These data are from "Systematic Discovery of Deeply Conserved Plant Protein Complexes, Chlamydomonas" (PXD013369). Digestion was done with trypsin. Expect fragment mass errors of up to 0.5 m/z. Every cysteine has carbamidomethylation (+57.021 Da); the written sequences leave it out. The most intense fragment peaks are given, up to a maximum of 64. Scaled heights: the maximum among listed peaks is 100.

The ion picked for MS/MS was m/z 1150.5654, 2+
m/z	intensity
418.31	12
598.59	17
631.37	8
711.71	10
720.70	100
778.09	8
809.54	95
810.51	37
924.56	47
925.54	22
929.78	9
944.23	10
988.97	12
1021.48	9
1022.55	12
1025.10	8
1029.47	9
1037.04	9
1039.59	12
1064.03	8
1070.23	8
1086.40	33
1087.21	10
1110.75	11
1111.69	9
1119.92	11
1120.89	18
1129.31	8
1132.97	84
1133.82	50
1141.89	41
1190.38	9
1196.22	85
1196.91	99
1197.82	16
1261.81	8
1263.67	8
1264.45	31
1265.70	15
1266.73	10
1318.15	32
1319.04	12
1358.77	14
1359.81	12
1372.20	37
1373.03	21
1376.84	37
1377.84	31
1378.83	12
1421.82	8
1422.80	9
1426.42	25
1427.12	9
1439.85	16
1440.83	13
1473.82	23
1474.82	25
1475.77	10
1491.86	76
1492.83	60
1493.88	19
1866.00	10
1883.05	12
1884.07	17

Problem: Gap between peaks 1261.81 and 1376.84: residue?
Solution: The residue matching the gap of 115.03 is aspartate (D), residue mass 115.03.

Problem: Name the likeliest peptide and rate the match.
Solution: {"EVTLGFVDLMRDDYVEKDR": 0.99}

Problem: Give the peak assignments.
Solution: 418.31 -> y3, 598.59 -> y9++, 720.70 -> y11++, 778.09 -> y12++, 809.54 -> y6, 810.51 -> y6 iso1, 924.56 -> y7, 925.54 -> y7 iso1, 929.78 -> y15++, 1021.48 -> y8-H2O, 1022.55 -> y8-NH3, 1039.59 -> y8, 1086.40 -> y18++, 1141.89 -> precursor-H2O++, 1261.81 -> b11, 1358.77 -> b12-H2O, 1376.84 -> b12, 1377.84 -> b12 iso1, 1421.82 -> y11-H2O, 1422.80 -> y11-NH3, 1439.85 -> y11, 1440.83 -> y11 iso1, 1473.82 -> b13-H2O, 1474.82 -> b13-NH3, 1475.77 -> b13-NH3 iso1, 1491.86 -> b13, 1492.83 -> b13 iso1, 1866.00 -> b16-NH3, 1883.05 -> b16, 1884.07 -> b16 iso1

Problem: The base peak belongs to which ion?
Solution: m/z: 720.70 | Ion: y11++ | Description: the last 11 residues (LMRDDYVEKDR), charge 2+